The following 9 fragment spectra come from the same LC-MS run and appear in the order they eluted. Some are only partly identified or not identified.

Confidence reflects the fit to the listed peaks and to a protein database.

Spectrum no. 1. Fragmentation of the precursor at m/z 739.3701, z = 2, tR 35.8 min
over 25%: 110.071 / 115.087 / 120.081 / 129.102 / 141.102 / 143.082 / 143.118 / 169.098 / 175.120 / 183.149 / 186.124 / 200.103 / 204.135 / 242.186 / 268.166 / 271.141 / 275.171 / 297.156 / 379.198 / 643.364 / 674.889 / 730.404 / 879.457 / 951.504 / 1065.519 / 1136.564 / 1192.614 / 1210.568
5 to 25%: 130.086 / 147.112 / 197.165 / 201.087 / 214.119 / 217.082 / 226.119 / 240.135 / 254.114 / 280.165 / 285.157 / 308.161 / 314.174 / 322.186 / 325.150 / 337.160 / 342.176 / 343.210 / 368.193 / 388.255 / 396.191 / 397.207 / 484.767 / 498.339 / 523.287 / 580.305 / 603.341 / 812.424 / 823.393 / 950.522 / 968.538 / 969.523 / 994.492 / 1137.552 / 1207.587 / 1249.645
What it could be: unidentified

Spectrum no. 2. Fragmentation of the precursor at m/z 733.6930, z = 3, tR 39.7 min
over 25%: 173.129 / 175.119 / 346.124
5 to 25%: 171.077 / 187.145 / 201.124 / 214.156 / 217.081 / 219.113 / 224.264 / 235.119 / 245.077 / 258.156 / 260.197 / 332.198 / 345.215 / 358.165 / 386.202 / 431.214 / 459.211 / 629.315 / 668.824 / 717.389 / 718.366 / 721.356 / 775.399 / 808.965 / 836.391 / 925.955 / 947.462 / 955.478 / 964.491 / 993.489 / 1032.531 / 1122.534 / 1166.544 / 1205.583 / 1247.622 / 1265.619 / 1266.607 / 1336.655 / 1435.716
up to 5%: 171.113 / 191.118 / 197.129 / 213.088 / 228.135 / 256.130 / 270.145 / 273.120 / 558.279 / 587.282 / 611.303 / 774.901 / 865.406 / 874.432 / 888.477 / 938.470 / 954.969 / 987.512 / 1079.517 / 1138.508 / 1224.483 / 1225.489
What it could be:
- DPDDVAVLLDWPVDGSAGAAGR at M+3 | less likely
- M(ox)AAAHTPRESWRAAALGAC(cam)R | less likely
Assignments (first sequence):
175.119,y(1)
1336.655,b(12)
1435.716,b(13)
213.088,b(2)

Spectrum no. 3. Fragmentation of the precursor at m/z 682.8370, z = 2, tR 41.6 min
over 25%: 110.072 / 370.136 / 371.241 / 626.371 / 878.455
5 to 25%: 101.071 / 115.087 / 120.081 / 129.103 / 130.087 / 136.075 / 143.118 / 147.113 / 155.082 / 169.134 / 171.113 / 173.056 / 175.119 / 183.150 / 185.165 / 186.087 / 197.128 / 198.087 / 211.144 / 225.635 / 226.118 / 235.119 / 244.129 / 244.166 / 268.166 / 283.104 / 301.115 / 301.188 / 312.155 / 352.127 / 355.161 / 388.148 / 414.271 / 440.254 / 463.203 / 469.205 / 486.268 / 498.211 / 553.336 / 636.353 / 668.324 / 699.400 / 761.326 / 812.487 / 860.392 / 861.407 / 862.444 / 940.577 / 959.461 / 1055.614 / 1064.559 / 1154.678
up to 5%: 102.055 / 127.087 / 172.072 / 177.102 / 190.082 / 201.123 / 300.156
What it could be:
- DGQSVPLGIYC(cam)R | almost certain
PTMs: carbamidomethylation on C11
Assignments:
878.455,y(7)
370.136,b(4)-18
175.119,y(1)
1064.559,y(9)
101.071,immonium Q
301.115,b(3)
668.324,y(5)
173.056,b(2)
388.148,b(4)
283.104,b(3)-18
469.205,b(5)-18
268.166,internal-PLG
498.211,y(3)
136.075,immonium Y

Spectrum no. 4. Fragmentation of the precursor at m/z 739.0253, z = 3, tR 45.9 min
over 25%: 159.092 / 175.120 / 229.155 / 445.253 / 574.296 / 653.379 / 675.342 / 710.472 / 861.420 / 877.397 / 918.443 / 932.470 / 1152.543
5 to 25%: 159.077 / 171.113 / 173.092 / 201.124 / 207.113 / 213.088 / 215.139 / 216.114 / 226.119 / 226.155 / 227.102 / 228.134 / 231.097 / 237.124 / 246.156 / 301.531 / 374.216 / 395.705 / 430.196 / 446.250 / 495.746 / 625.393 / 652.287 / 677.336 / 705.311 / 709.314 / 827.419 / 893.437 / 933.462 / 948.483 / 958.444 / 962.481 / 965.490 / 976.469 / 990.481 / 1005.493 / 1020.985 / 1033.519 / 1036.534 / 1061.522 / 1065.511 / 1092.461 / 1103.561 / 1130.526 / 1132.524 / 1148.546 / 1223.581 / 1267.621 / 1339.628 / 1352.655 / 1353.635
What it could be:
- ATYC(cam)RPQIASFGWTEAQAR at M+2 | almost certain
PTMs: carbamidomethylation on C4
Assignments:
675.342,y(6)
918.443,y(8)
159.092,immonium W
445.253,y(4)
574.296,y(5)
861.420,y(7)
175.120,y(1)
1152.543,y(10)
877.397,b(7)
1065.511,y(9)
1020.985,y(17)(2+)
173.092,b(2)
1352.655,b(12)
1033.519,a(9)
1148.546,b(10)
962.481,a(8)
990.481,b(8)
1223.581,y(11)
246.156,y(2)
226.119,internal-PQ
1061.522,b(9)
374.216,y(3)
652.287,b(5)
495.746,b(8)(2+)
213.088,internal-TE-18
231.097,internal-TE
430.196,b(7)-18(2+)
159.077,internal-AS

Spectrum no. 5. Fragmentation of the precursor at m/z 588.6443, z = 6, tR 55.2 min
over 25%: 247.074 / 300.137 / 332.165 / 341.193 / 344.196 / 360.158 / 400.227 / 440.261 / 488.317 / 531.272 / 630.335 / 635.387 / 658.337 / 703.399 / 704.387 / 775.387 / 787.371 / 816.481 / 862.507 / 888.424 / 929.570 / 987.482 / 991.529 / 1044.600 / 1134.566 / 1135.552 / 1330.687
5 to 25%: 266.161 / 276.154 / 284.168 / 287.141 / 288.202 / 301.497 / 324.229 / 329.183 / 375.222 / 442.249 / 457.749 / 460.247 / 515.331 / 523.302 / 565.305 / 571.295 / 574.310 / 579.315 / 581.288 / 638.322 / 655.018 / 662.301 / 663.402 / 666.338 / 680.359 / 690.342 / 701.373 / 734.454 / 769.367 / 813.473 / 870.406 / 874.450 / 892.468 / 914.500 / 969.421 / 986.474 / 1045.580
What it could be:
- SMIVPAMLGHTIAVHN(deam)GKTHVPVFVTESMVGHK at M+1 | highly likely
PTMs: deamidation on N16
Assignments:
888.424,y(8)
658.337,y(6)
332.165,b(3)
440.261,y(4)
1330.687,y(12)
1134.566,y(10)
341.193,y(3)
787.371,y(7)
300.137,internal-PAM
987.482,y(9)
344.196,internal-PVF
775.387,y(14)-17(2+)
571.295,y(5)
284.168,y(2)
769.367,y(7)-18
266.161,y(2)-18
870.406,y(8)-18

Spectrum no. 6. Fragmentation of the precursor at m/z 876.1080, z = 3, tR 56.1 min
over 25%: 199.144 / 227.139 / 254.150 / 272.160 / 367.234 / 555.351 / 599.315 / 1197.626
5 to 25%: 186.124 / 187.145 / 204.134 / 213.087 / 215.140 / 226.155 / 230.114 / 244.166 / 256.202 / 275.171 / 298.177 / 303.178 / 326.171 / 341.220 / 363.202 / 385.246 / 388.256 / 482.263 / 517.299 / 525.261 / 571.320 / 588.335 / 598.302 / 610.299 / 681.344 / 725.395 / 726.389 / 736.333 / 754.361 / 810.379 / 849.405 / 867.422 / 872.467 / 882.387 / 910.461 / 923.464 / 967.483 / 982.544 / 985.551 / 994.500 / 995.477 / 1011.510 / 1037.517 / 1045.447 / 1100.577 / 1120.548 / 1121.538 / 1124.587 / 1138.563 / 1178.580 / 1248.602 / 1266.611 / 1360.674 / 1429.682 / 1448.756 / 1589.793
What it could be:
- (cam)-LTIWGNHSATQYPDIFHAEIAGK | more likely than not
Assignments:
254.150,b(2)-18
1197.626,y(11)
367.234,b(3)-18
599.315,y(11)(2+)
272.160,b(2)
725.395,y(7)
872.467,y(8)
244.166,a(2)
588.335,y(6)
213.087,internal-PD
204.134,y(2)
275.171,y(3)
1360.674,y(12)
1266.611,b(11)
1121.538,y(20)(2+)
985.551,y(9)
215.140,internal-TI
187.145,internal-TI-28
1120.548,b(10)-18
388.256,y(4)
1429.682,b(12)
517.299,y(5)
571.320,b(4)
326.171,internal-PDI
1248.602,b(11)-18
1100.577,y(10)
610.299,internal-PDIFH
1589.793,y(14)
230.114,internal-TQ
363.202,y(7)(2+)
1037.517,b(9)
186.124,y(2)-18
1138.563,b(10)
385.246,b(3)

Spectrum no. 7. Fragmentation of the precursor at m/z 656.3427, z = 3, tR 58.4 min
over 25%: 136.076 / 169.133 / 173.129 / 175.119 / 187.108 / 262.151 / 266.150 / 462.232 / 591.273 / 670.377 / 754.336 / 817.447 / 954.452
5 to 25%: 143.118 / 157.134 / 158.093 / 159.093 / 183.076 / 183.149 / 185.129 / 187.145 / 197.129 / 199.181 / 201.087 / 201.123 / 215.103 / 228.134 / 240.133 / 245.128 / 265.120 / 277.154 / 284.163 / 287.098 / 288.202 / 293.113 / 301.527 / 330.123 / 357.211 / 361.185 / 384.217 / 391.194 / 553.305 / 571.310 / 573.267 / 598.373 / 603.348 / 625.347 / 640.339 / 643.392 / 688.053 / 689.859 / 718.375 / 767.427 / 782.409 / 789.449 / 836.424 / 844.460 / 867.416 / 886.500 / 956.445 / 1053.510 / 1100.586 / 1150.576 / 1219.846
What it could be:
- DVDKIVFPVSIYEAESR | almost certain
PTMs: none
Assignments:
754.336,y(6)
954.452,y(8)
817.447,b(7)
262.151,y(2)
591.273,y(5)
462.232,y(4)
136.076,immonium Y
175.119,y(1)
169.133,internal-PV-28
266.150,internal-PVS-18
670.377,b(6)
187.108,a(2)
173.129,internal-SI-28
571.310,b(5)
867.416,y(7)
201.123,internal-SI
391.194,y(3)
293.113,internal-YE
197.129,internal-PV
215.103,b(2)
245.128,y(2)-17
573.267,y(5)-18
284.163,internal-PVS
158.093,y(1)-17
1150.576,y(10)
789.449,a(7)
265.120,internal-YE-28
689.859,y(12)-18(2+)
357.211,internal-DKI
201.087,internal-EA
183.076,internal-EA-18
277.154,b(5)-18(2+)

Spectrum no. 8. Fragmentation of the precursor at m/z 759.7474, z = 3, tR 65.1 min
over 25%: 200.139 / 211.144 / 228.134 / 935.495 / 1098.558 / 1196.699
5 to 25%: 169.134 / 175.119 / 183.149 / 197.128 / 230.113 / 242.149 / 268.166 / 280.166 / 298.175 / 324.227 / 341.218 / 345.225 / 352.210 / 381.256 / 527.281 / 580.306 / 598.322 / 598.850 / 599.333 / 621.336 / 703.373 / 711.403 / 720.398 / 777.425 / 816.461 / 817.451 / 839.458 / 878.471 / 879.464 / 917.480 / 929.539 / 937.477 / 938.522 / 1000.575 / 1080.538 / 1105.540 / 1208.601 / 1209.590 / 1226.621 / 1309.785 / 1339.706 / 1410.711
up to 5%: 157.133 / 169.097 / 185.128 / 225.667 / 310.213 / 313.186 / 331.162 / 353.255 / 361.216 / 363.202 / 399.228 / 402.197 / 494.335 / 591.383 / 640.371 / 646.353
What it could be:
- (cam)-AVLPVTTQALQYGTGVFEGIR | more likely than not
Assignments:
200.139,a(2)
228.134,b(2)
935.495,y(9)
1098.558,y(10)
211.144,internal-LP
777.425,y(7)
703.373,y(6)-17
345.225,y(3)
341.218,b(3)
621.336,y(5)
169.134,internal-PV-28
183.149,internal-LP-28
197.128,internal-PV
175.119,y(1)
1226.621,y(11)
598.322,internal-PVTTQA
878.471,y(8)
298.175,internal-PVT
1209.590,y(11)-17
527.281,internal-PVTTQ
280.166,internal-PVT-18
1339.706,y(12)
938.522,b(9)
720.398,y(6)
242.149,internal-LQ
1208.601,y(11)-18
1080.538,y(10)-18
917.480,y(9)-18
230.113,internal-TQ
157.133,internal-AL-28
402.197,internal-TTQA
313.186,internal-QAL
185.128,internal-AL
310.213,internal-VLP
331.162,internal-TTQ

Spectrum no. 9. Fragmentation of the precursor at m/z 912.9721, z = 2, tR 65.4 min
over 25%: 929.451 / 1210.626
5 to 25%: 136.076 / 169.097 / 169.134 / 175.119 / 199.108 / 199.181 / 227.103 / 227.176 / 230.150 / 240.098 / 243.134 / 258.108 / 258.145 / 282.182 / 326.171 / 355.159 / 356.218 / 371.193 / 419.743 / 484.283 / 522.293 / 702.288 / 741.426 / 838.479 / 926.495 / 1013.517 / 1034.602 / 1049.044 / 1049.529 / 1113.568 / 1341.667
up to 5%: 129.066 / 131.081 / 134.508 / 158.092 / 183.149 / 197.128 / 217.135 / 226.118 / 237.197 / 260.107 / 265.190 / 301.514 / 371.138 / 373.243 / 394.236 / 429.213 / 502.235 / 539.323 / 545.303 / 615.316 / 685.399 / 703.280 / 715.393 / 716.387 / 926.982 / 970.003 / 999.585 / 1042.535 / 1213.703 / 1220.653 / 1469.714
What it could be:
- LLEQMPAIPLW(diox)YYR | highly likely
PTMs: dioxidation on W11
Assignments:
1210.626,y(9)
929.451,y(6)
227.176,b(2)
199.181,a(2)
258.108,internal-EQ
240.098,internal-EQ-18
1341.667,y(10)
702.288,y(4)-17
371.193,internal-LEQ
175.119,y(1)
169.097,internal-PA
1113.568,y(8)
282.182,internal-PAI
243.134,internal-LE
356.218,b(3)
136.076,immonium Y
429.213,internal-PLW(diox)
615.316,b(5)
158.092,y(1)-17
502.235,internal-LEQM
1042.535,y(7)
260.107,internal-QM
1469.714,y(11)

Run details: The sample derives from Streptomyces peucetius subsp. caesius. Protease for the digest: trypsin. Spectra were recorded on Q Exactive HF using HCD fragmentation.